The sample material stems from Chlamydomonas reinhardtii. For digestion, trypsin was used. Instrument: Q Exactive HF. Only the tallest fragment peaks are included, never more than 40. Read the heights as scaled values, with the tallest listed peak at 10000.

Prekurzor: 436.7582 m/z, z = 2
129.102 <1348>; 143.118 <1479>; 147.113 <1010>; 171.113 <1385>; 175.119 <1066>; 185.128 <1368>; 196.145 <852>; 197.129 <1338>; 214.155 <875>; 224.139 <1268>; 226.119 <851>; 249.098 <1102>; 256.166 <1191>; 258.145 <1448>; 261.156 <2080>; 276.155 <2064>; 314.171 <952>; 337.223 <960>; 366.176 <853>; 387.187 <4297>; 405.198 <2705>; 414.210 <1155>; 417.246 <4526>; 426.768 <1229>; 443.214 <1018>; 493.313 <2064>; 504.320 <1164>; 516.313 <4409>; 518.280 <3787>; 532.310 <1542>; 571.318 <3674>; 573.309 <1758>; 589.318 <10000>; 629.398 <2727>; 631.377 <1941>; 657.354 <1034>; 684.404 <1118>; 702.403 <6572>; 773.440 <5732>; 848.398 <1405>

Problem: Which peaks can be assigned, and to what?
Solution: 147.113 y1; 276.155 y2; 405.198 y3; 518.280 y4; 589.318 y5; 702.403 y6; 773.440 y7; 171.113 b2; 129.102 y1-H2O; 258.145 y2-H2O; 387.187 y3-H2O; 337.223 b4-H2O; 143.118 a2; 185.128 int AI; 256.166 int AIA; 314.171 int AIE; 443.214 int AIEE

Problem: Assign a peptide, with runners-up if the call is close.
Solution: VAIAIEEK (0.99)

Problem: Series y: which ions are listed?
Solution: y1, y2, y3, y4, y5, y6 and y7.

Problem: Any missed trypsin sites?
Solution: None.

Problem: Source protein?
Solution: NADH dehydrogenase [ubiquinone] 1 beta subcomplex subunit 7 (CHLRE_06g278188v5, Q6UKY7), residues 71 to 78.